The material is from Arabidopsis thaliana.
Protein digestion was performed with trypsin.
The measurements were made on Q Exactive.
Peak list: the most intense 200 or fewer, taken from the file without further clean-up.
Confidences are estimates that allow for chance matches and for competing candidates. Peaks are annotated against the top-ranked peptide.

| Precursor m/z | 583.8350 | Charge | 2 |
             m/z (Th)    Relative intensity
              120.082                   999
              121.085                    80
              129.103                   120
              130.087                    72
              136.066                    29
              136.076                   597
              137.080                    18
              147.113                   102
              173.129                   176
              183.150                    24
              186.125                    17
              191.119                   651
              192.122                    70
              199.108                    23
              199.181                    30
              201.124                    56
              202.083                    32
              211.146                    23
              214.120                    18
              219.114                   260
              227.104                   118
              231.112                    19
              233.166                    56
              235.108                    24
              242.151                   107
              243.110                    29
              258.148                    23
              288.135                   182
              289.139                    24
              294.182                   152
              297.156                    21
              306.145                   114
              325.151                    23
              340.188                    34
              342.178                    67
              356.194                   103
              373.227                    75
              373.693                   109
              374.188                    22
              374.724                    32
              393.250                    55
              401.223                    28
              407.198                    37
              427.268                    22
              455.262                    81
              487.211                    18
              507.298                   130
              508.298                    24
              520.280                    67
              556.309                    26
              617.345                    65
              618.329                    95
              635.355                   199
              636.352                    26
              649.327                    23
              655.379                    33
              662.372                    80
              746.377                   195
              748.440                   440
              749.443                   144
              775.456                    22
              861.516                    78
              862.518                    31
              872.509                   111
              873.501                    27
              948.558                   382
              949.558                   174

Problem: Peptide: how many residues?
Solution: It has 10 residues.

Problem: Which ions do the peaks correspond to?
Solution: 120.08: imm F, 121.09: imm F isotope, 129.10: y1-H2O, 130.09: y1-NH3, 147.11: y1, 173.13: SI-CO internal, 186.13: NV-CO internal, 191.12: a2, 192.12: a2 isotope, 201.12: SI internal, 214.12: NV internal, 219.11: b2, 235.11: FS internal, 242.15: IQ internal, 243.11: QN internal, 288.14: b3-H2O, 289.14: b3-H2O isotope, 294.18: y2, 306.15: b3, 342.18: QNV internal, 356.19: IQN internal, 374.72: y6++, 393.25: y3, 401.22: b4-H2O, 455.26: IQNV internal, 507.30: y4, 508.30: y4 isotope, 618.33: y5-NH3, 635.36: y5, 748.44: y6, 749.44: y6 isotope, 861.52: y7, 862.52: y7 isotope, 873.50: b8, 948.56: y8, 949.56: y8 isotope

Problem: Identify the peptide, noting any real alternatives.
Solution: AFSIIQNVFK (firm, 99%)

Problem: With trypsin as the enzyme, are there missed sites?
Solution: No missed cleavages.

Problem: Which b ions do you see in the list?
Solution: b2, b3 and b8.